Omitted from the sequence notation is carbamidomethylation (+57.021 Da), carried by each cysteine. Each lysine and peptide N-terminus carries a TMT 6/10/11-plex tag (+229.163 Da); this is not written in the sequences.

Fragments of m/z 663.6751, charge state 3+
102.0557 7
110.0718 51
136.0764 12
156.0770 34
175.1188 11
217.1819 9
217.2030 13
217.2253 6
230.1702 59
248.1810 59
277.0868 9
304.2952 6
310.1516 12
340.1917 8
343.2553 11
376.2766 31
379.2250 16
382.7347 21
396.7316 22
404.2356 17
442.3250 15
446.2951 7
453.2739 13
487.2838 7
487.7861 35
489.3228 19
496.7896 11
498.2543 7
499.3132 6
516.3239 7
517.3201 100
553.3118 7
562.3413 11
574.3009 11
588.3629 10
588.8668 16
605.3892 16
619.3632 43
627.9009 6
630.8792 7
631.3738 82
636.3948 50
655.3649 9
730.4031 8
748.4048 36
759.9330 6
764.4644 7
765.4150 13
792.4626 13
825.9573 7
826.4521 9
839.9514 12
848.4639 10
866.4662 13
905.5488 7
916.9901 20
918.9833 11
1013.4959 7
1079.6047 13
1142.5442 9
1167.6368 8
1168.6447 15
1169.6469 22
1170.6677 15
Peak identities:
- intact tag, 230.1702
- y4, 619.3632
- y5, 748.4048
- y1, 376.2766
- b3, 605.3892
- b2, 442.3250
- b4, 765.4150
- b5, 866.4662
- Imm-Y, 136.0764
- b1, 343.2553
- y3, 562.3413
- b5-H2O, 848.4639
- b7, 1142.5442
- Imm-E, 102.0557
- b6, 1013.4959
Candidates, best first:
- IVYCTM[Oxidation]EVEGGEK (99%)
Mods: oxidation on M6 | Chemical formula: C80[13C]8H143N17[15N]2O28S2 | Calculated monoisotopic mass: 1988.0000 Da | Explained intensity: 25% | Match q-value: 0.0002

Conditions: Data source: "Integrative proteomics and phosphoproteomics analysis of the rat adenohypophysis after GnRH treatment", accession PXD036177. Material from Rattus norvegicus was analysed. Recorded for this sample: material: adenohypophysis; multiplexed conditions: negative control and GnRH (gonadorelin) treated. Digestion of the proteins employed trypsin. For these measurements the instrument was Q Exactive HF and fragmentation was done by HCD.